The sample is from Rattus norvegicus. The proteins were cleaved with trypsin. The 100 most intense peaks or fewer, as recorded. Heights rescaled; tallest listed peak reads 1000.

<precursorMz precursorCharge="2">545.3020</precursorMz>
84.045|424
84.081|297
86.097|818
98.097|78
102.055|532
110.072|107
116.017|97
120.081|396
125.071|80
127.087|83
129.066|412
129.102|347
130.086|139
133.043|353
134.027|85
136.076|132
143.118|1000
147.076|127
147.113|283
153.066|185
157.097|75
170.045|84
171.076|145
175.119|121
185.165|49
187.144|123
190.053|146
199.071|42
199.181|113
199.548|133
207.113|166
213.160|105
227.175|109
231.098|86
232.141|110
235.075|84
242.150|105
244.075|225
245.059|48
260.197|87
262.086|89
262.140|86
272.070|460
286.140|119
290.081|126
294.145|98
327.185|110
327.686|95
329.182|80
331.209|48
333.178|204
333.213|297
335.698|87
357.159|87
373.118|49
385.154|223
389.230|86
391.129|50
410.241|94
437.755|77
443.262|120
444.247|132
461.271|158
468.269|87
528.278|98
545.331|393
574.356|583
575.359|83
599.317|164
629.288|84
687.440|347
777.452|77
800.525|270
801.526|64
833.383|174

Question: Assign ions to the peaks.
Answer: y_1 = 147.113, y_3 = 333.213, y_4 = 461.271, y_5 = 574.356, y_6 = 687.440, y_7 = 800.525, b_2 = 290.081, y_1-H2O = 129.102, y_1-NH3 = 130.086, y_4-H2O = 443.262, y_4-NH3 = 444.247, b_2-H2O = 272.070, b_3-H2O = 385.154, a_1 = 102.055, a_2 = 262.086, int. LQS = 329.182, immonium E-H2O = 84.045, immonium K-NH3 = 84.081, immonium L/I = 86.097, immonium C(cam) = 133.043, y_5 M+1 = 575.359, y_7 M+1 = 801.526

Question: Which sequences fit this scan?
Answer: EC(cam)LILQSVK - confident

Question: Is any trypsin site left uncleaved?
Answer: The peptide contains none.

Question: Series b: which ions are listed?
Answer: b2.